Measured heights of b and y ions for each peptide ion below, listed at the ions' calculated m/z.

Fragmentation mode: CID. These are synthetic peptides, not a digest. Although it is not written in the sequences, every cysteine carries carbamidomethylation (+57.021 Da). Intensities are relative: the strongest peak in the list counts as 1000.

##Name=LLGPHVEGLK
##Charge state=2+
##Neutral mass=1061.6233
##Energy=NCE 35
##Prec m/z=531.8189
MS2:
> 418.735(1000) <y8++>
> 836.462(610) <y8>
> 475.277(360) <y9++>
> 341.698(170) <y6++>
> 779.441(130) <y7>
> 916.525(120) <b9>
> 390.224(100) <y7++>
> 317.218(90) <y3>
> 746.420(80) <b7>
> 227.175(70) <b2>
> 545.329(70) <y5>
> 446.261(50) <y4>
> 682.388(50) <y6>
> 617.377(40) <b6>
> 284.197(30) <b3>
> 518.309(20) <b5>
> 803.441(20) <b8>
> 949.547(20) <y9>
END

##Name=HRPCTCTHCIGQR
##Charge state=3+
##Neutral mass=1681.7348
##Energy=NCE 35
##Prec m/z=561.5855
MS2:
> 633.314(1000) <y5>
> 695.295(1000) <y11++>
> 473.283(588) <y4>
> 770.373(500) <y6>
> 525.721(441) <b8++>
> 690.790(441) <b11++>
> 385.690(353) <y6++>
> 360.199(294) <y3>
> 516.229(294) <y8++>
> 605.737(294) <b9++>
> 294.167(265) <b2>
> 871.420(235) <y7>
> 551.251(177) <b4>
> 406.668(147) <b6++>
> 773.345(147) <y12++>
> 913.377(147) <b7>
> 303.178(118) <y2>
> 175.119(88) <y1>
> 662.279(88) <b10++>
> 812.329(88) <b6>
> 276.129(59) <b4++>
> 457.192(59) <b7++>
> 754.819(59) <b12++>
> 1031.451(59) <y8>
> 237.145(29) <y4++>
END

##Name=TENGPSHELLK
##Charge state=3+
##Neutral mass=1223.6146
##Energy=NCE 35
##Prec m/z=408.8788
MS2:
> 497.769(1000) <y9++>
> 231.098(140) <b2>
> 440.748(120) <y8++>
> 562.291(90) <y10++>
> 502.324(10) <y4>
END

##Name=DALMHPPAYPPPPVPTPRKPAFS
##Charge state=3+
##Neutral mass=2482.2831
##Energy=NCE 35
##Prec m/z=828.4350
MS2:
> 958.525(1000) <y18++>
> 996.461(610) <b9>
> 744.422(480) <y14++>
> 1000.557(400) <y9>
> 647.369(270) <y12++>
> 568.255(180) <b5>
> 695.896(170) <y13++>
> 1196.679(160) <y11>
> 547.260(130) <b10++>
> 705.404(130) <y6>
> 1293.731(130) <y12>
> 500.782(100) <y9++>
> 595.787(100) <b11++>
> 644.313(100) <b12++>
> 790.900(100) <b15++>
> 1093.514(100) <b10>
> 802.457(80) <y7>
> 762.360(70) <b7>
> 692.840(60) <b13++>
> 909.999(60) <y17++>
> 665.308(50) <b6>
> 1027.055(50) <y19++>
> 742.374(40) <b14++>
> 1190.566(40) <b11>
> 1390.784(40) <y13>
> 1483.740(40) <b14>
> 300.155(30) <b3>
> 498.734(30) <b9++>
> 598.843(30) <y11++>
> 833.397(30) <b8>
> 1032.048(30) <b19++>
> 1092.575(30) <y20++>
> 1099.626(30) <y10>
> 401.732(20) <y7++>
> 550.317(20) <y10++>
> 861.472(20) <y16++>
> 889.950(20) <b17++>
> 903.505(20) <y8>
> 1116.093(20) <b21++>
> 1487.837(20) <y14>
> 549.303(10) <y5>
> 841.424(10) <b16++>
> 1149.117(10) <y21++>
END

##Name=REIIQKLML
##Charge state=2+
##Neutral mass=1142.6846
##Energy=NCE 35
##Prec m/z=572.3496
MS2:
> 506.802(1000) <b8++>
> 441.282(970) <b7++>
> 640.378(650) <b5>
> 768.473(590) <b6>
> 512.319(430) <b4>
> 881.557(400) <b7>
> 373.236(190) <y6++>
> 263.142(180) <y2>
> 399.235(140) <b3>
> 384.740(120) <b6++>
> 504.321(110) <y4>
> 376.226(70) <y3>
> 494.299(50) <y8++>
> 286.151(40) <b2>
> 632.380(30) <y5>
> 745.464(20) <y6>
> 858.548(10) <y7>
END

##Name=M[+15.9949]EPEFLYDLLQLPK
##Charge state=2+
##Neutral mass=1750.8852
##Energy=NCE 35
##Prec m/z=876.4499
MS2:
> 738.411(1000) <y12++>
> 1475.814(610) <y12>
> 989.567(560) <y8>
> 1102.651(340) <y9>
> 826.503(260) <y7>
> 763.333(230) <b6>
> 1249.719(220) <y10>
> 1508.734(160) <b12>
> 485.308(130) <y4>
> 357.250(120) <y3>
> 598.392(120) <y5>
> 650.249(120) <b5>
> 926.396(120) <b7>
> 1395.650(120) <b11>
> 711.476(110) <y6>
> 1267.592(100) <b10>
> 374.138(70) <b3>
> 277.085(60) <b2>
> 1154.507(60) <b9>
> 1041.423(50) <b8>
> 503.181(40) <b4>
> 1378.762(40) <y11>
END

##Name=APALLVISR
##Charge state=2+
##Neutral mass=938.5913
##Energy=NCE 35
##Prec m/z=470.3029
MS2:
> 587.388(1000) <y5>
> 565.371(938) <b6>
> 434.784(917) <y8++>
> 771.509(458) <y7>
> 375.235(438) <y3>
> 353.218(417) <b4>
> 700.472(333) <y6>
> 169.097(188) <b2>
> 240.134(188) <b3>
> 175.119(167) <y1>
> 678.455(146) <b7>
> 262.151(125) <y2>
> 474.303(104) <y4>
> 386.258(62) <y7++>
> 765.487(62) <b8>
> 294.197(42) <y5++>
END

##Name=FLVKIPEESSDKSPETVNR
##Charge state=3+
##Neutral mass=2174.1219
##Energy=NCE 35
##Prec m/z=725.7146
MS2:
> 787.868(1000) <y14++>
> 844.410(910) <y15++>
> 908.458(750) <y16++>
> 957.992(730) <y17++>
> 715.373(590) <y6>
> 802.405(530) <y7>
> 601.407(390) <b5>
> 610.299(210) <y11++>
> 261.160(150) <b2>
> 489.278(150) <y4>
> 779.412(150) <b14++>
> 674.821(120) <y12++>
> 930.500(110) <y8>
> 1245.636(110) <b11>
> 465.754(100) <y8++>
> 956.545(100) <b8>
> 488.323(90) <b4>
> 618.321(80) <y5>
> 360.228(70) <b3>
> 687.369(60) <b12++>
> 698.460(60) <b6>
> 827.503(60) <b7>
> 401.706(50) <y7++>
> 1014.534(50) <y18++>
> 358.190(40) <y6++>
> 739.342(40) <y13++>
> 1001.012(40) <b18++>
> 1045.527(40) <y9>
> 1219.591(40) <y11>
> 1373.731(40) <b12>
> 730.885(30) <b13++>
> 1130.609(30) <b10>
> 1132.559(30) <y10>
> 388.230(20) <y3>
> 523.267(20) <y9++>
> 565.808(20) <b10++>
> 566.783(20) <y10++>
> 943.991(20) <b17++>
> 1043.577(20) <b9>
> 1574.729(20) <y14>
> 289.162(10) <y2>
> 349.734(10) <b6++>
END

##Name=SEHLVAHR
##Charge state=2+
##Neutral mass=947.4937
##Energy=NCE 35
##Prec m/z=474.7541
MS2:
> 366.717(1000) <y6++>
> 482.283(420) <y4>
> 595.367(360) <y5>
> 383.215(290) <y3>
> 354.141(220) <b3>
> 467.225(180) <b4>
> 566.293(150) <b5>
> 175.119(80) <y1>
> 312.178(80) <y2>
> 732.426(70) <y6>
> 637.330(60) <b6>
> 774.389(60) <b7>
> 217.082(20) <b2>
> 431.238(20) <y7++>
END

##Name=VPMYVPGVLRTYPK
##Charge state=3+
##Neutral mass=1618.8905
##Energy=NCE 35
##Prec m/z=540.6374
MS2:
> 508.277(1000) <y4>
> 712.392(320) <y12++>
> 646.872(200) <y11++>
> 760.918(120) <y13++>
> 515.806(90) <y9++>
> 565.340(40) <y10++>
> 491.232(20) <b4>
> 197.128(10) <b2>
> 1030.604(10) <y9>
END

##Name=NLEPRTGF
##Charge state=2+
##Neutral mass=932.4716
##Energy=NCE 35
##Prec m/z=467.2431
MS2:
> 577.309(1000) <y5>
> 706.352(660) <y6>
> 228.134(550) <b2>
> 357.177(380) <b3>
> 410.222(60) <y7++>
END

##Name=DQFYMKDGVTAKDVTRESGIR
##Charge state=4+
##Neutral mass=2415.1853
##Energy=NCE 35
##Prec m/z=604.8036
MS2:
> 725.041(1000) <y19+++>
> 676.018(440) <y18+++>
> 496.942(210) <y14+++>
> 459.262(160) <y8++>
> 621.663(160) <y17+++>
> 577.983(130) <y16+++>
> 666.865(120) <y12++>
> 802.424(100) <y15++>
> 616.341(90) <y11++>
> 444.913(70) <y12+++>
> 244.093(60) <b2>
> 516.775(60) <y9++>
> 567.271(60) <b15+++>
> 580.823(60) <y10++>
> 744.910(50) <y14++>
> 750.345(50) <b13++>
> 866.471(50) <y16++>
> 928.387(40) <b7>
> 391.161(30) <b3>
> 593.266(30) <b10++>
> 685.265(30) <b5>
> 411.230(20) <y11+++>
> 535.285(20) <y15+++>
> 554.225(20) <b4>
> 561.299(20) <y5>
> 692.832(20) <b12++>
> 717.400(20) <y6>
> 748.032(20) <b20+++>
> 931.991(20) <y17++>
> 432.257(10) <y4>
> 477.935(10) <y13+++>
> 542.742(10) <b9++>
> 710.337(10) <b19+++>
> 716.399(10) <y13++>
> 985.408(10) <b8>
END

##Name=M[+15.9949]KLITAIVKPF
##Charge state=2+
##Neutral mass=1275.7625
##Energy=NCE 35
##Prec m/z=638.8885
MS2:
> 1014.638(1000) <b9>
> 886.543(860) <b8>
> 263.139(790) <y2>
> 888.555(430) <y8>
> 775.471(400) <y7>
> 787.475(330) <b7>
> 603.353(320) <b5>
> 502.306(300) <b4>
> 389.222(280) <b3>
> 1001.639(260) <y9>
> 674.391(250) <b6>
> 391.234(210) <y3>
> 490.302(170) <y4>
> 556.349(170) <b10++>
> 276.138(140) <b2>
> 565.371(100) <y10++>
> 394.241(60) <b7++>
> 444.781(60) <y8++>
> 501.323(60) <y9++>
> 507.823(60) <b9++>
> 337.715(20) <y6++>
> 388.239(20) <y7++>
> 443.775(20) <b8++>
> 1129.734(20) <y10>
> 302.180(10) <b5++>
END

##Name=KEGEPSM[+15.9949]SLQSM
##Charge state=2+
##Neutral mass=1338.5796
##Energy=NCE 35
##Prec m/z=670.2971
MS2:
> 896.385(1000) <y8>
> 444.209(690) <b4>
> 1103.504(640) <b10>
> 595.772(600) <b11++>
> 975.445(380) <b9>
> 552.255(260) <b10++>
> 775.329(230) <b7>
> 237.090(170) <y2>
> 628.294(120) <b6>
> 862.361(110) <b8>
> 258.145(90) <b2>
> 365.149(90) <y3>
> 565.265(80) <y5>
> 712.300(70) <y6>
> 1082.449(60) <y10>
> 488.226(50) <b9++>
> 478.233(40) <y4>
> 541.262(40) <b5>
> 799.332(30) <y7>
> 1190.536(30) <b11>
> 1211.492(30) <y11>
> 315.166(20) <b3>
> 1025.428(20) <y9>
END